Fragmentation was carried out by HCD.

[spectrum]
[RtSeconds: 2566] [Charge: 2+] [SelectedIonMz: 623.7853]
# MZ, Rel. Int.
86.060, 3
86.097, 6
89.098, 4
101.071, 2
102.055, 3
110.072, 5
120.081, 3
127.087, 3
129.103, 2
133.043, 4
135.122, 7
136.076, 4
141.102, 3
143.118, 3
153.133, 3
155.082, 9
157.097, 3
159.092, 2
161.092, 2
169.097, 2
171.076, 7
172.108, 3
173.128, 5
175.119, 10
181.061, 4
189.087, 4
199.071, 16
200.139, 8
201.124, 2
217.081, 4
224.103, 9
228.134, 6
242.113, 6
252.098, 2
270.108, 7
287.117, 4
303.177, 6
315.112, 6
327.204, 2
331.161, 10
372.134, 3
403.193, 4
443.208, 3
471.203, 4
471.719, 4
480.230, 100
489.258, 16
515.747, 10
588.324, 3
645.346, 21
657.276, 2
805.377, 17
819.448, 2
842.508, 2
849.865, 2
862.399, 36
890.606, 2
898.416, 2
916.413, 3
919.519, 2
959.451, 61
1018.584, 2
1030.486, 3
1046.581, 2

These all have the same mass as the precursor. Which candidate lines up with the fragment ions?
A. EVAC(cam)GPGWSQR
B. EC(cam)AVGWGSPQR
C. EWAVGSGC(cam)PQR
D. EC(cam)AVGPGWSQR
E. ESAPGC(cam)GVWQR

E = ESAPGC(cam)GVWQR. Ion matches (b and y): 2 for A, 2 for B, 2 for C, 2 for D and 13 for E.

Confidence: 99%
Ion assignments:
y8++ 480.230
y8 959.451
y7 862.399
y5 645.346
y6 805.377
b2-H2O 199.071
y3 489.258
y9++ 515.747
y1 175.119
internal PG 155.082
b3-H2O 270.108
y2 303.177
internal PGC(cam) 315.112
C(cam) immonium 133.043
y6++ 403.193
internal PGC(cam)GV 471.203
y8-NH3++ 471.719
b2 217.081
a2 189.087
y4 588.324
internal PGC(cam)G 372.134
y9 1030.486
internal PG-CO 127.087
a1 102.055
internal GV 157.097
internal AP-CO 141.102
internal AP 169.097
internal GV-CO 129.103
W immonium 159.092
Q immonium 101.071